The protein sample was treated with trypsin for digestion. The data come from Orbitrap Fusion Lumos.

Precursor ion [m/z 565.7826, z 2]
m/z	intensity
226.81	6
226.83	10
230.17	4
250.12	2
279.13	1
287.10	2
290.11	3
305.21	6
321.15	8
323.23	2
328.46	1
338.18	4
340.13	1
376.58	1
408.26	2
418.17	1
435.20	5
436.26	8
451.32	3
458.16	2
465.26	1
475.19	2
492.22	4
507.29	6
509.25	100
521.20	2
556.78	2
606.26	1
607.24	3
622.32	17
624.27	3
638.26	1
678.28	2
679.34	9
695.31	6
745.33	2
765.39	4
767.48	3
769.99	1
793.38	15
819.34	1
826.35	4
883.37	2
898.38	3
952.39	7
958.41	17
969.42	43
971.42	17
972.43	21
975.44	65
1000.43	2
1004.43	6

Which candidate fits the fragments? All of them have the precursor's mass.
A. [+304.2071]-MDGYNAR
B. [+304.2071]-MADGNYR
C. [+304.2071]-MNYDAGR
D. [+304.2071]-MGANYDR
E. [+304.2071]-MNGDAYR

Candidate B.

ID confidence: high, 99%
Annotated peaks:
y2 +YR: 338.18
y4 +GN: 509.25
y5 +D: 624.27
y6 +A: 695.31
b1 +[+304.2071]-M: 436.26
b2 +A: 507.29
b3 +D: 622.32
b4 +G: 679.34
b5 +N: 793.38
y2-NH3: 321.15
y3-NH3: 435.20
y4-NH3: 492.22
y5-H2O: 606.26
y5-NH3: 607.24
y6-NH3: 678.28
a1: 408.26
a5: 765.39
p-H2O^2+: 556.78
int DGN: 287.10
intact tag: 305.21